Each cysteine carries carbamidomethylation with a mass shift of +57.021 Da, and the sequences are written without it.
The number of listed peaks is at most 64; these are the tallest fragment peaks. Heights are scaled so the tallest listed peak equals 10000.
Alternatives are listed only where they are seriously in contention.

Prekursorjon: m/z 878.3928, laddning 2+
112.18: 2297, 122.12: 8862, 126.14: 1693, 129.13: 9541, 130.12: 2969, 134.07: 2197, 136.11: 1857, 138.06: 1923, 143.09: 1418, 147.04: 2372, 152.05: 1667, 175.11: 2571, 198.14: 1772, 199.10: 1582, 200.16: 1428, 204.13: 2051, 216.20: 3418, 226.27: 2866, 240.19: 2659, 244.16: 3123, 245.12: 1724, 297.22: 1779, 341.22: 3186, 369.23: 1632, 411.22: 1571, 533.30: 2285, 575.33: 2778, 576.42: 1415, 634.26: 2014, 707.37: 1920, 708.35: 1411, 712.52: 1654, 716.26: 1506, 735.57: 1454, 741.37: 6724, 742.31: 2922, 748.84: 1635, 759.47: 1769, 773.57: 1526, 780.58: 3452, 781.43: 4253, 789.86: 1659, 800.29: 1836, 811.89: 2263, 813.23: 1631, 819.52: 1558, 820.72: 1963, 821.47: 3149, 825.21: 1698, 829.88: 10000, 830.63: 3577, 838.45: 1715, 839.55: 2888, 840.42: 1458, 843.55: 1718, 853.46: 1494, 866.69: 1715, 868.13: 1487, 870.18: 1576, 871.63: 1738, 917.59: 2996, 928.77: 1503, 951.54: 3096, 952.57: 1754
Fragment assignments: y1 +R (175.11), y5 (575.33), y6 +S(ph) (742.31), b5 (533.30), b7 +SS (707.37), b9 +PI (917.59), y7-H3PO4 (741.37), y9-H3PO4 (951.54), precursor-H3PO4^2 (829.88), y5+i (576.42)
Sequences that fit:
* TSSKESSPIPS(ph)PTSDR - probable, 85%
* TSSKESSPIPSPTS(ph)DR - unlikely, 10%
Mods: phosphorylation on S11; Theoretical neutral mass: 1754.7724 Da; Explained intensity: 23%; Source protein: Spectrin beta chain, non-erythrocytic 1 (SPTBN1, Q01082); Position in protein: 2159-2174

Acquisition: Origin (species): Homo sapiens. Sample details: material: formalin-fixed paraffin-embedded brain tissue; clinical group: normal brain. Data were collected on Orbitrap Fusion Lumos. Low-resolution MS/MS; allow 0.5 m/z on fragment masses.